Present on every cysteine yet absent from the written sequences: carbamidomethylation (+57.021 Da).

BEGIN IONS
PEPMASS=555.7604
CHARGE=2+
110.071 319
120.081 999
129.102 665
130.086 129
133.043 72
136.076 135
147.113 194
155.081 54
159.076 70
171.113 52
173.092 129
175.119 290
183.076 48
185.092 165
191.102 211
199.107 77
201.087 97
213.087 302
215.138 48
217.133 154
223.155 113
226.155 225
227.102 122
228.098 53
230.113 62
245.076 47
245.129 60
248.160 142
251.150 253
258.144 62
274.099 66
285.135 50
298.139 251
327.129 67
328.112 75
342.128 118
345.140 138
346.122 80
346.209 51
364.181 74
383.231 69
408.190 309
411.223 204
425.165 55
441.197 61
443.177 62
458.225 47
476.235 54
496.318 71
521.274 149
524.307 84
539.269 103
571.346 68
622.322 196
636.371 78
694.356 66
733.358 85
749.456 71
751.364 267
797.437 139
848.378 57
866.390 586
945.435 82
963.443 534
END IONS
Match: FPDETLCTK
Probability: 99%
Competing matches: none
Theoretical neutral mass: 1109.5063 Da; Precursor error: -0.1 ppm; Matched intensity: 57%; Observed mass: 1109.506 Da; Order not fixed by the main ion series: none
Marked peaks: F immonium (120.081) | y1-H2O (129.102) | y7 (866.390) | y8 (963.443) | y3 (408.190) | int PD (213.087) | y6 (751.364) | y5 (622.322) | y1 (147.113) | int PD-CO (185.092) | a2 (217.133) | y4 (521.274) | y2 (248.160) | y1-NH3 (130.086) | int PDE (342.128) | y6-H2O (733.358) | y8-H2O (945.435) | int DET (346.122) | int DET-H2O (328.112) | C(cam) immonium (133.043) | int PDET (443.177) | b2 (245.129) | y7-H2O (848.378) | int TL (215.138) | int DE (245.076)

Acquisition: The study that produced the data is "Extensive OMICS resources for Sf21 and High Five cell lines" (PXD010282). The study's record names Spodoptera frugiperda and Trichoplusia ni. Recorded for this sample: strain: Sf21; material: cells; extract: tryptic peptides, high pH reversed-phase prefractionated; method: MaxQuant Andromeda peak list, HCD FTMS. The protease here was trypsin. Note that fragments of known charge are reported as if singly charged.